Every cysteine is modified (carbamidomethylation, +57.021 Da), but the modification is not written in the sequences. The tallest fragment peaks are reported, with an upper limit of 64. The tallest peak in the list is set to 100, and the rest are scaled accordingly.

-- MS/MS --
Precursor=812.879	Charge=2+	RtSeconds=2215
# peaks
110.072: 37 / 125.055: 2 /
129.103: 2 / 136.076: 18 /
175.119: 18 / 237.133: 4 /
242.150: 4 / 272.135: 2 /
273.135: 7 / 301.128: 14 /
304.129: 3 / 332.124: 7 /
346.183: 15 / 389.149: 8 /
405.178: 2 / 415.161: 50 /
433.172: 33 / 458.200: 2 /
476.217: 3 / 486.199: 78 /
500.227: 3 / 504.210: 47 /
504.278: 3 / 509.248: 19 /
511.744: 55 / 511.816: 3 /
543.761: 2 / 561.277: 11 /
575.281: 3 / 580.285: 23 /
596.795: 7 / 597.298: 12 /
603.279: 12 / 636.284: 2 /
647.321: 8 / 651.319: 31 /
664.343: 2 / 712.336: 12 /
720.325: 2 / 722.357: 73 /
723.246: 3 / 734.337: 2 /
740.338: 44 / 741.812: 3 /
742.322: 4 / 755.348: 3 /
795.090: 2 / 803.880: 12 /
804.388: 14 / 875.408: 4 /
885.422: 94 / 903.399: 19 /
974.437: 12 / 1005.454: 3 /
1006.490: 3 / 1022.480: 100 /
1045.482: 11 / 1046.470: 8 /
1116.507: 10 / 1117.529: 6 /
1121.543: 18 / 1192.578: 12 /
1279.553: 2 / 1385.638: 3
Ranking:
  [Gln->pyro-Glu]-QGYTAVHYAAAYGNR | almost certain, 99%
PTMs: cyclisation to pyroglutamate on the N-terminus
Molecular formula: C73H101N21O22
Calculated mass: 1623.7430 Da
Matched intensity: 92%
Bond coverage: 11 of 14
Protein: Serine/threonine-protein phosphatase 6 regulatory ankyrin repeat subunit C (ANKRD52, Q8NB46)
Taxon: Homo sapiens
Neutral mass: 1623.743 Da
Annotation: 1022.480 y_9; 885.422 y_8; 486.199 b_5-18; 722.357 y_7; 511.744 y_9^2; 415.161 b_4-18; 504.210 b_5; 740.338 b_7; 110.072 immonium H; 433.172 b_4; 651.319 y_6; 580.285 y_5; 903.399 b_8; 509.248 y_4; 136.076 immonium Y; 175.119 y_1; 1121.543 y_10; 346.183 y_3; 804.388 precursor-18^2 13C; 301.128 internal HY; 603.279 b_6; 974.437 b_9; 803.880 precursor-18^2; 712.336 a_7; 1192.578 y_11; 1045.482 b_10; 561.277 y_10^2; 1116.507 b_11; 647.321 y_12^2; 273.135 internal HY-28; 596.795 y_11^2; 332.124 b_3; 875.408 a_8; 237.133 internal VH; 304.129 a_3; 575.281 a_6; 476.217 a_5; 1005.454 y_9-17; 405.178 a_4; 272.135 y_2-17

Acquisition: This sample is of Homo sapiens origin. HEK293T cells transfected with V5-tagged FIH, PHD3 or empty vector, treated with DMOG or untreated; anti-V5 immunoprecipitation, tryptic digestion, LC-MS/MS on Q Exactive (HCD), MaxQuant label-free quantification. Recorded for this sample: strain: HEK293T; medium: DMEM with 10% fetal calf serum and 2 mM glutamine; method: Q Exactive, HCD, label-free. Peptides were produced with trypsin as the protease. Fragmentation method: HCD.